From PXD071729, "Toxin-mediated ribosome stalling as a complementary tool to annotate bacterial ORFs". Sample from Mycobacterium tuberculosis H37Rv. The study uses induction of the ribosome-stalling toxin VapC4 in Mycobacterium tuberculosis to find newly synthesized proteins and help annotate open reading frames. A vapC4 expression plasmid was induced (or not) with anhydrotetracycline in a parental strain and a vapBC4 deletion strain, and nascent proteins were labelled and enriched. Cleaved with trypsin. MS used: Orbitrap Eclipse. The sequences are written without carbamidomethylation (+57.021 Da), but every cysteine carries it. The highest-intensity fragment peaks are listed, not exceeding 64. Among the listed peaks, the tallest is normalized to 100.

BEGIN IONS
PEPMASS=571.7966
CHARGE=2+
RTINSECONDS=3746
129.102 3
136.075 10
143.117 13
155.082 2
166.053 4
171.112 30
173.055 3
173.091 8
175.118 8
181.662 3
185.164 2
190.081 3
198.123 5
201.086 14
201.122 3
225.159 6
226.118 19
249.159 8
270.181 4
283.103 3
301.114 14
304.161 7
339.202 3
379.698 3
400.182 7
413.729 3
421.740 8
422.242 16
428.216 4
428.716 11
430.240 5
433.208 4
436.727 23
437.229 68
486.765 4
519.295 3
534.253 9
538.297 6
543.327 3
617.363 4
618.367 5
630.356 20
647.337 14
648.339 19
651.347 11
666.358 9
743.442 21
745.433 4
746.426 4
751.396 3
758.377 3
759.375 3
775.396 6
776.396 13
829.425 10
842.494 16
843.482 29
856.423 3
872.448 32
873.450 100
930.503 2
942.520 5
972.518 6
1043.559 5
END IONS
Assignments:
- 175.12: y1+
- 538.30: y4+
- 666.36: y5+
- 829.43: y6+
- 942.52: y7+
- 201.09: b2+
- 648.34: y5-H2O+
- 173.09: a2+
- 136.08: immonium Y
Assignment: EALYQYTVR
Certainty: 90%
Modifications: none
Error: +1.6 ppm
Bond coverage: 5 of 8
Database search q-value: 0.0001
From protein: Probable transcriptional regulatory protein (Possibly TetR-family) (Rv0158, O53641)
Measured neutral mass: 1141.579 Da
Apparently also in the isolation window: VAVPQLTEER, charge 2, m/z 571.32; its peaks: b2+ 171.11, b3+ 270.18, y2+ 304.16, y4+ 534.25, y5+ 647.34, y6+ 775.40, y7+ 872.45